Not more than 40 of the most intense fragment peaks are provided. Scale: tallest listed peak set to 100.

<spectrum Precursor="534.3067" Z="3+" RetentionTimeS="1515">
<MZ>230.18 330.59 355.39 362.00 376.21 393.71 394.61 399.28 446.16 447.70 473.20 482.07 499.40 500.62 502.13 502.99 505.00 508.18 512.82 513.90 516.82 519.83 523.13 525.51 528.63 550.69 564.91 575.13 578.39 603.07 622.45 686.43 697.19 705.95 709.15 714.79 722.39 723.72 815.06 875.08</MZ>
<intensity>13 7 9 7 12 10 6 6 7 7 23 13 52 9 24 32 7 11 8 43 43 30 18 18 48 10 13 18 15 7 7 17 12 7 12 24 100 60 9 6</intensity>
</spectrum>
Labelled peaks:
- 376.21: y_1
- 473.20: y_2
- 399.28: y_5++
- 513.90: y_7++
- 578.39: y_8++
- 446.16: b_2
- 575.13: b_3
- 564.91: b_8++
- 393.71: b_5-H2O++
- 528.63: prec-H2O+++
Peptide: (tmt)-SEEQTAPRPK(tmt) 98%
Mods: a TMT 6/10/11-plex tag on the N-terminus and a TMT 6/10/11-plex tag on K10
Chemical formula: C63[13C]8H119N17[15N]2O22
Calculated monoisotopic mass: 1599.8986 Da
Precursor error: -0.2 ppm
Backbone bonds with an ion: 5 of 9
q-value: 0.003

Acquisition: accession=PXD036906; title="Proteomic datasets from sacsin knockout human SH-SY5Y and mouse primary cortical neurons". The sample was taken from Mus musculus. The protein sample was treated with trypsin for digestion. Ions fragmented via CID. The fragment scans are low resolution (about ±0.5 m/z).